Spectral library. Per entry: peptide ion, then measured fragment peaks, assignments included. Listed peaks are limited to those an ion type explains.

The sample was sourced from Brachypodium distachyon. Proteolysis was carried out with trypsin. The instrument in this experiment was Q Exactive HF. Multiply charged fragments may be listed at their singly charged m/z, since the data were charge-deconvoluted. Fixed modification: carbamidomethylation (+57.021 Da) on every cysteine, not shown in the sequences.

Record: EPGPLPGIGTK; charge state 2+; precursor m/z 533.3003
129.102 : 262 y1-H2O
130.087 : 53 y1-NH3
147.113 : 85 y1
199.107 : 46 a2
209.092 : 190 b2-H2O
248.160 : 19 y2
268.166 : 79 int GPL
305.182 : 120 y3
363.166 : 93 b4-H2O
418.265 : 21 y4
426.232 : 21 int PGIGT
475.289 : 57 y5
554.329 : 96 y6-H2O
572.340 : 999 y6
685.425 : 72 y7
782.479 : 26 y8
839.498 : 150 y9
Match confidence: high